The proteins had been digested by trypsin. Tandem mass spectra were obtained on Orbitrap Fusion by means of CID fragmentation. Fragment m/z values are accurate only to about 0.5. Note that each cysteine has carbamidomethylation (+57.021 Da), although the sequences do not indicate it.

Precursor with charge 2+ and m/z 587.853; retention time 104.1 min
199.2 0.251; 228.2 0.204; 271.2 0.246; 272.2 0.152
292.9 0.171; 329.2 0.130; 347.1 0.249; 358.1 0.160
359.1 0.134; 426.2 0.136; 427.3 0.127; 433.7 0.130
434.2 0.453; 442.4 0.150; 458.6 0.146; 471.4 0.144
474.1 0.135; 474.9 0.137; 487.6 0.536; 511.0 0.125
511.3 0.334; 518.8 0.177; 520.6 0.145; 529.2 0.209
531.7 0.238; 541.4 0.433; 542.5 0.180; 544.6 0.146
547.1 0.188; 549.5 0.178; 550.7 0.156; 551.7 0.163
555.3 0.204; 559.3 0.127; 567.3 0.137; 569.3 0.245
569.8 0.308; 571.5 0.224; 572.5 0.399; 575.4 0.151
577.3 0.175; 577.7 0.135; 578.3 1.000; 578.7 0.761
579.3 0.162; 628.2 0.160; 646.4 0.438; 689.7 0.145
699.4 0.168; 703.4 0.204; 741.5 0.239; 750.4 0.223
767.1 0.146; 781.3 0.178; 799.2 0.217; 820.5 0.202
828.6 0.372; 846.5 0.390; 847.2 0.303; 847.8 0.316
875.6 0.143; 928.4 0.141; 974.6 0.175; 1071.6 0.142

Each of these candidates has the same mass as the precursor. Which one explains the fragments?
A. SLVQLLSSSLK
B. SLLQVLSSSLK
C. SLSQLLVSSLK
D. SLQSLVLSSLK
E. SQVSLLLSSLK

D

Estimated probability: 0.99
Peaks accounted for:
578.7  parent-H2O++
487.6  y9++
434.2  y4
646.4  y6
846.5  y8
828.6  b8
347.1  y3
741.5  b7 or y7-H2O
529.2  b5
547.1  y5
974.6  y9
628.2  b6
329.2  b3